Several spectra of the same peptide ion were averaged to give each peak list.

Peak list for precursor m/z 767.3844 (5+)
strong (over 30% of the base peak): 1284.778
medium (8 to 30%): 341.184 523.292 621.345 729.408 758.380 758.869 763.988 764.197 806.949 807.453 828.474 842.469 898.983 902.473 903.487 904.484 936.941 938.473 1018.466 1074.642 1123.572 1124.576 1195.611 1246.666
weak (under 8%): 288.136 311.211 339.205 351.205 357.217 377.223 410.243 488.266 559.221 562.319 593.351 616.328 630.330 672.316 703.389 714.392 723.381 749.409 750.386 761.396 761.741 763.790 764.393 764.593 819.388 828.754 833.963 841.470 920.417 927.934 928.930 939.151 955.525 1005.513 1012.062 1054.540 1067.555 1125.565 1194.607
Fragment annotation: 351.205 = y3, 488.266 = y4, 559.221 = b5, 616.328 = y5, 672.316 = b6, 714.392 = y12++, 723.381 = y32^5, 729.408 = y6, 763.790 = precursor-H2O^5, 763.988 = precursor-NH3^5, 764.197 = precursor-NH3^5 M+1, 764.393 = precursor-NH3^5 M+2, 764.593 = precursor-NH3^5 M+3, 806.949 = y14++, 807.453 = y14++ M+1, 819.388 = b7, 828.474 = y7, 833.963 = y15-NH3++, 842.469 = y15++, 920.417 = b8, 928.930 = b17-NH3++, 1005.513 = y27+++, 1054.540 = y28+++
Best hit: GYSHNLFTVSN[Deamidated]EHGLSEYLAGKDELNKVIQHFGK (confidence 70%) or GYSHNLFTVSNEHGLSEYLAGKDELN[Deamidated]KVIQHFGK (confidence 20%)
Organism: Escherichia coli

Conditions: This sample is of Escherichia coli origin. Note that fragmentation was by HCD.